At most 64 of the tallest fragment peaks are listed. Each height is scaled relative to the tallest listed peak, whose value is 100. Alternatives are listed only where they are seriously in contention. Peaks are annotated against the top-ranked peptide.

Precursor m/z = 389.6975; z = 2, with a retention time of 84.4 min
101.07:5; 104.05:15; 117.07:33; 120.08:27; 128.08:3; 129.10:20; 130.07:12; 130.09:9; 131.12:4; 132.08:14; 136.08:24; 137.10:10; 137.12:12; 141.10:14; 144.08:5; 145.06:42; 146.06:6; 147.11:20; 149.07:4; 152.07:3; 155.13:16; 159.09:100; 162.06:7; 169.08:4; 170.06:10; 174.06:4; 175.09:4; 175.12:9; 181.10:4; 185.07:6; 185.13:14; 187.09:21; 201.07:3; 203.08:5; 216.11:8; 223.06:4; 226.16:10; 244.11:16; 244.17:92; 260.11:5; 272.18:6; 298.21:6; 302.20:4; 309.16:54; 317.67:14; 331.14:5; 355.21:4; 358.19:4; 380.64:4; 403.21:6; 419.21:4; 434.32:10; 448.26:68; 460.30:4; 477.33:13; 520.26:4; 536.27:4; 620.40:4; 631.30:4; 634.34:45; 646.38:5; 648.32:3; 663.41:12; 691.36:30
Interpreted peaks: 159.09 (Imm-W) | 244.17 (y2+) | 448.26 (y4+) | 309.16 (y5-NH3++) | 634.34 (y5+) | 145.06 (b2+) | 117.07 (a2+) | 691.36 (y6+) | 120.08 (Imm-F) | 129.10 (y1-H2O+) | 147.11 (y1+) | 244.11 (int. GW) | 317.67 (y5++) | 226.16 (y2-H2O+) | 130.09 (y1-NH3+) | 216.11 (int. GW-CO) | 331.14 (b3+)
Peptide: SGWGFPK
Confidence: 0.98
Elemental formula: C38H51N9O9; Mass error: -0.7 ppm; Protein match: m7GpppN-mRNA hydrolase (DCP2, Q8IU60); Species: Homo sapiens; Precursor neutral mass: 777.380 Da; Residues whose order the peaks leave open: G4-F5

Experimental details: organism=Homo sapiens. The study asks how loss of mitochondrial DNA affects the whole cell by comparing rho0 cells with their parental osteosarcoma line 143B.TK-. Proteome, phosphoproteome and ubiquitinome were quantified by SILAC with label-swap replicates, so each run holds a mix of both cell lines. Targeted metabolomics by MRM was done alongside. Sample details: material: cells; strain: 143B.TK- and its rho0 derivative (mixed); method: SILAC labelling, Q Exactive; silac mix: rho0 cells versus parental 143B.TK- cells. The sample was digested using trypsin. Frag. method: HCD.